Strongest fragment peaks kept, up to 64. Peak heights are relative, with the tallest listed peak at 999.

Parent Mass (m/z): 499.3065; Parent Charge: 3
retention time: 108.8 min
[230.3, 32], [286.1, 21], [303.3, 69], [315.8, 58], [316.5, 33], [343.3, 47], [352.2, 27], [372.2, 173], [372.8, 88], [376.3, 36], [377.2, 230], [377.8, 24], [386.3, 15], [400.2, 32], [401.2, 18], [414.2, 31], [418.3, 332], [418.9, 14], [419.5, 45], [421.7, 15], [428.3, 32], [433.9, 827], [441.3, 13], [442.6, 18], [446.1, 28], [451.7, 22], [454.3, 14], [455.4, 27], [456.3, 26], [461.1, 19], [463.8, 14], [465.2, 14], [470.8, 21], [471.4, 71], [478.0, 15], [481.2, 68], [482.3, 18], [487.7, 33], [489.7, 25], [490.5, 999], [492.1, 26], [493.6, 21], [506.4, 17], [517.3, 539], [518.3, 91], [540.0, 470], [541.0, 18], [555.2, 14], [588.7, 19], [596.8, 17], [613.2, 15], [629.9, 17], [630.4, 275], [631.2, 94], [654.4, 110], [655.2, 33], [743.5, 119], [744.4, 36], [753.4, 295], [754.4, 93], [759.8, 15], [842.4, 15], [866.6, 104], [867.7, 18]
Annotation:
y2	303.3
y5++	315.8
b1	343.3
y6++	372.2
b5++	377.2
y3-H2O	400.2
y3	418.3
b6++	433.9
y8++	471.4
b7++	490.5
y4	517.3
y4 13C	518.3
b8++	540.0
y5	630.4
b4	654.4
b4 13C	655.2
y6	743.5
y6 13C	744.4
b5	753.4
b5 13C	754.4
b6	866.6
b6 13C	867.7
Rank 1: [TMT6plex]-LPDVVILVDQR
Match probability: 0.99
Molecular formula: C65[13C]4H119N16[15N]O19
Calculated monoisotopic mass: 1494.8973 Da
Precursor error: +0.3 ppm
Explained intensity: 82%
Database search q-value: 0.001
Observed mass: 1494.898 Da

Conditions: Taxonomy: Paulinella chromatophora. Experimental condition: material: cells; channels: 10 differential centrifugation fractions plus whole cell lysate. Digest: trypsin. Acquisition: CID on Orbitrap Fusion Lumos. Fragment tolerance: 0.5 m/z.